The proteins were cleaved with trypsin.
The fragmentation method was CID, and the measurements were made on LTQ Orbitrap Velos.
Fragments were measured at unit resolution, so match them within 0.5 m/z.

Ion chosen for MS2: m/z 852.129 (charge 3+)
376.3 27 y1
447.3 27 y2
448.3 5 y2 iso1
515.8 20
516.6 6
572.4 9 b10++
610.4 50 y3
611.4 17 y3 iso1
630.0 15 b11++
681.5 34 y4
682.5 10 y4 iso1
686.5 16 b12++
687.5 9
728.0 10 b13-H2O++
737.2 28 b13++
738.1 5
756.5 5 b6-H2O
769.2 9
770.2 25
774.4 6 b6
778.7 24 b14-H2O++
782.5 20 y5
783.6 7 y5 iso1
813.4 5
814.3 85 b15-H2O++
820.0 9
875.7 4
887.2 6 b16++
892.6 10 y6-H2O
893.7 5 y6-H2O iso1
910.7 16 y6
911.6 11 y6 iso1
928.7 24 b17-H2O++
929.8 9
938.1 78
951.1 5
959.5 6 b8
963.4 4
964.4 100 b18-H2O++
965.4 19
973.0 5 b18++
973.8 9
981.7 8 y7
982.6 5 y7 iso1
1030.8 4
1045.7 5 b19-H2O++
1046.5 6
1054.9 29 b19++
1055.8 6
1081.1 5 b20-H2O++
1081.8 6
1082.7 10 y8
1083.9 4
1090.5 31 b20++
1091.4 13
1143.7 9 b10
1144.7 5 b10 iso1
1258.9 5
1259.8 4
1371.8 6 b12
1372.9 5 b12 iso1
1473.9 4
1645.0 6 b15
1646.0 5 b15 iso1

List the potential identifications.
(tmt)-SLADSAANALDLTTAQTAYAK(tmt) - very strong

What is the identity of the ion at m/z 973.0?
Peak at m/z 973.0, assigned b18++: the first 18 residues (SLADSAANALDLTTAQTA), charge 2+.

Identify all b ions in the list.
b6, b8, b10, b11, b12, b13, b15, b16, b18, b19 and b20.

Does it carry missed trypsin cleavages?
None.